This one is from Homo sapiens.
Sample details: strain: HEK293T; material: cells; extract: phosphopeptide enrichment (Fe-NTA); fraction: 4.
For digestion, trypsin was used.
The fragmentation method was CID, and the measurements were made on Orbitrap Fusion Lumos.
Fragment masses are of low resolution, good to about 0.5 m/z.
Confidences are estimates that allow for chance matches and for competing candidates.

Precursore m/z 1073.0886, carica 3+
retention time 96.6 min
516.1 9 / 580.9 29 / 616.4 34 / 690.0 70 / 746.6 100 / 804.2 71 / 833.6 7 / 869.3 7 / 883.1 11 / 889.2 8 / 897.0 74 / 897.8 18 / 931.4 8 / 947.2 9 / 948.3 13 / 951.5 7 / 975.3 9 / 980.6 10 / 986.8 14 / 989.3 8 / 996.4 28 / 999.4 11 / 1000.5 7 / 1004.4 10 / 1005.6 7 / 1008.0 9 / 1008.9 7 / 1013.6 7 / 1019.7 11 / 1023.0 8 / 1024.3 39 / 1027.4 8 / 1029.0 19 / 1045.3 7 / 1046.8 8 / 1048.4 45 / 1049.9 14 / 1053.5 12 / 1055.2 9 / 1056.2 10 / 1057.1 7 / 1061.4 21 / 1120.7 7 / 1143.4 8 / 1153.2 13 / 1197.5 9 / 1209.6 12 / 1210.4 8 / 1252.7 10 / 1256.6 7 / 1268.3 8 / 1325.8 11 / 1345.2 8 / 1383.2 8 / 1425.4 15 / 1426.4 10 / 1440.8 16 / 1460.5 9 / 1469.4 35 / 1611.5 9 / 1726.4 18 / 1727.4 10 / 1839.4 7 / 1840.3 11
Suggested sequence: [+229.1629]-AK[+229.1629]DEEEAFLDWS[+79.9663]DDDDDDDDGFD (firm)
Modified residues: a TMT 6/10/11-plex tag on the N-terminus, a TMT 6/10/11-plex tag on K2 and phosphorylation on S12
Calculated monoisotopic mass: 3216.2498 Da
Error: -1.8 ppm
Backbone bonds with an ion: 14 of 22
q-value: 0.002
Species: Homo sapiens
Residues whose order the peaks leave open: A1-E6, F22-D23
What each peak is: b6++ 580.9, b7++ 616.4, b8++ 690.0, b9++ 746.6, b10++ 804.2, b11++ 897.0, b12-H3PO4++ 931.4, b12++ 980.6, b13-H3PO4++ 989.3, b5-H2O 1013.6, b13-H2O++ 1029.0, b14-H3PO4++ 1046.8, y10 1143.4, b15++ 1153.2, b17++ 1268.3, b18++ 1325.8, b19++ 1383.2, y12 1425.4, y12 M+1 1426.4, b20++ 1440.8, b21-NH3++ or b21-H2O++ 1460.5, b21++ 1469.4, y13 1611.5, y14 1726.4, y14 M+1 1727.4, y15 1839.4